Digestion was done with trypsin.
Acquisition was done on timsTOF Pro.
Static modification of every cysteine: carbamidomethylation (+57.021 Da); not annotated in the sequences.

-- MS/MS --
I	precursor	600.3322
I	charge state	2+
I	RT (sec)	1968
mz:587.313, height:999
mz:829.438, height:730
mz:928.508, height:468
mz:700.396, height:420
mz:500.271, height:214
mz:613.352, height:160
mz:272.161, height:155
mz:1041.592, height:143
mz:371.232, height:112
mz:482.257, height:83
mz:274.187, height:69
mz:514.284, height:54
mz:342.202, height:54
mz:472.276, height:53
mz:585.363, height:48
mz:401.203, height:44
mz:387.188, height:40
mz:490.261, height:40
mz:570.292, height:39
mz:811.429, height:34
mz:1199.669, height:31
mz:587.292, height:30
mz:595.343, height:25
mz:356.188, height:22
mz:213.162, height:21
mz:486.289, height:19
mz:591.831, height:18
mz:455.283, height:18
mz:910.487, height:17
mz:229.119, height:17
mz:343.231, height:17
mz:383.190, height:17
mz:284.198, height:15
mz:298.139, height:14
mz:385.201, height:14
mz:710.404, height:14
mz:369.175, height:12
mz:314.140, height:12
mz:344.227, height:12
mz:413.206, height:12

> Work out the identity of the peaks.
  274.187 y2 +VR
  490.261 y4 +SE
  587.313 y5 +P
  700.396 y6 +L
  829.438 y7 +E
  928.508 y8 +V
  1041.592 y9 +I
  272.161 b3 +SAI
  371.232 b4 +V
  500.271 b5 +E
  613.352 b6 +L
  710.404 b7 +P
  570.292 y5-NH3
  811.429 y7-H2O
  910.487 y8-H2O
  482.257 b5-H2O
  595.343 b6-H2O
  343.231 a4
  472.276 a5
  585.363 a6
  229.119 internal VE
  284.198 internal AIV
  342.202 internal IVE
  455.283 internal IVEL

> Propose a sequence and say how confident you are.
SAIVELPSEVR
Confidence: 99%
Alternative assignments: none close

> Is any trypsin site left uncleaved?
No.

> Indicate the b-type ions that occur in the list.
b3, b4, b5, b6 and b7.

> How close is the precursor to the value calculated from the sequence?
The error is -4.9 ppm relative to the theoretical m/z of 600.3352.

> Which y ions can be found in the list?
y2, y4, y5, y6, y7, y8 and y9.